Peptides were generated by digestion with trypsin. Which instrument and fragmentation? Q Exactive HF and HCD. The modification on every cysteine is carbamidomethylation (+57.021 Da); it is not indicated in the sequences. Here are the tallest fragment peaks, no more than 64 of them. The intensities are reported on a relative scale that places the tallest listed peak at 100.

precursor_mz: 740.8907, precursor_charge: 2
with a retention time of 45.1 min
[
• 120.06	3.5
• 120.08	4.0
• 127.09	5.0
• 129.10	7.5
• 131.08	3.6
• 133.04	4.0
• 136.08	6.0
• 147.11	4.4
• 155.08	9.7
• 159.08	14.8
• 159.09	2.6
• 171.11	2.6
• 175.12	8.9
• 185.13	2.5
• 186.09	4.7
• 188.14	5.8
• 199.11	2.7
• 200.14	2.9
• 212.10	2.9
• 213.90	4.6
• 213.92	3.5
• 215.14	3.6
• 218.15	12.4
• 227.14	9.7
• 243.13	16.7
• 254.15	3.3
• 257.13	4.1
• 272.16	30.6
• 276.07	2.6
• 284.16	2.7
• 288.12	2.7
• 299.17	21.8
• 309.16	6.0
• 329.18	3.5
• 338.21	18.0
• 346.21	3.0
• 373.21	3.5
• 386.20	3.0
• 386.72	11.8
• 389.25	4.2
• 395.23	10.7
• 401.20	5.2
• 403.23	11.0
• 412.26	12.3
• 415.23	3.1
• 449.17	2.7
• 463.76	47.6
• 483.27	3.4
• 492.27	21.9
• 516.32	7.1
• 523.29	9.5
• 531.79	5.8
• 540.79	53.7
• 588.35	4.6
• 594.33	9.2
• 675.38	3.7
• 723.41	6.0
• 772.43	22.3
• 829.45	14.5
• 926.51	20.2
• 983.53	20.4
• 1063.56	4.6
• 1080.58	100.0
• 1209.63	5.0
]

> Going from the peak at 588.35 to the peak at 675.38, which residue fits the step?
That is a gap of 87.03, so it matches serine (S) (residue mass 87.03).

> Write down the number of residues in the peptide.
A total of 15 residues.

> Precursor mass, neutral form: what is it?
Neutral mass: 1479.767 Da; formula: (m/z − 1.00728) × 2.

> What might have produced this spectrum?
SALEPGPGPSAQTIR (high, 99%)

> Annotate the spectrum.
127.09 -> int(PG-CO) | 131.08 -> a2 | 155.08 -> int(PG) | 159.08 -> b2 | 175.12 -> y1 | 185.13 -> int(AL) | 212.10 -> int(GPG) | 215.14 -> int(TI) | 243.13 -> int(LE) | 254.15 -> b3-H2O | 272.16 -> b3 | 309.16 -> int(PGPG) | 373.21 -> a4 | 386.72 -> y7 2+ | 389.25 -> y3 | 401.20 -> b4 | 415.23 -> y8 2+ | 463.76 -> y9 2+ | 483.27 -> y10-H2O 2+ | 492.27 -> y10 2+ | 531.79 -> y11-H2O 2+ | 540.79 -> y11 2+ | 588.35 -> y5 | 675.38 -> y6 | 772.43 -> y7 | 829.45 -> y8 | 926.51 -> y9 | 983.53 -> y10 | 1063.56 -> y11-NH3 | 1080.58 -> y11 | 1209.63 -> y12

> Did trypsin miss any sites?
None were missed.

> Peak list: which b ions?
b2, b3 and b4.